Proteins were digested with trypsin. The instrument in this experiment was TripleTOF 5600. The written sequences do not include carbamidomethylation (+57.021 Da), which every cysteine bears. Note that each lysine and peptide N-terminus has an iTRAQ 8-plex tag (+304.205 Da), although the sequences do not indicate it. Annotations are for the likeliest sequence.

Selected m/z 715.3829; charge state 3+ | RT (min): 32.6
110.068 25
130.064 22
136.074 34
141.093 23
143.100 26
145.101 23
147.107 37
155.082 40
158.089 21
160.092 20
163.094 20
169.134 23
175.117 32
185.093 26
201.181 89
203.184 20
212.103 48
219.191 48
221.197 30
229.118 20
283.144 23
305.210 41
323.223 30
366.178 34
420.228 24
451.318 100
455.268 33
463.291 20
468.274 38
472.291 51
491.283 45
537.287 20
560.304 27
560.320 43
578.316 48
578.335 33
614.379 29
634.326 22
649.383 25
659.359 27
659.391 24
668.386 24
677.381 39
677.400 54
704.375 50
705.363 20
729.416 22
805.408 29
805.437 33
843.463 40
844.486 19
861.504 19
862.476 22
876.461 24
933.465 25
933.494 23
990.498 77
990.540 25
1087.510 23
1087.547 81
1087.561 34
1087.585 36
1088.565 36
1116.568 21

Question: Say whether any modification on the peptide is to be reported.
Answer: The answer is no.

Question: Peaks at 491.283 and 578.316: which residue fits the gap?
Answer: Peak-to-peak difference 87.033; matches serine (S), residue mass 87.032.

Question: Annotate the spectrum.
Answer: 175.117 y1; 212.103 internal PGG; 455.268 y4-NH3; 463.291 a1; 472.291 y4; 491.283 b1; 560.320 b2-H2O; 578.316 b2; 659.391 b3-H2O; 677.400 b3; 704.375 y6; 805.437 y7; 843.463 b5-H2O; 876.461 y8; 933.494 y9; 990.498 y10; 1087.561 y11; 1088.565 y11 isotope

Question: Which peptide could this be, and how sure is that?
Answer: WSVPSPVPGGATTMPLSR, firm, 99%

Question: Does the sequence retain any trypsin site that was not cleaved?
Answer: No, none.

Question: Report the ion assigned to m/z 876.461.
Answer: The ion y8 gives the peak at m/z 876.461; it corresponds to the last 8 residues (ATTMPLSR), charge 1+.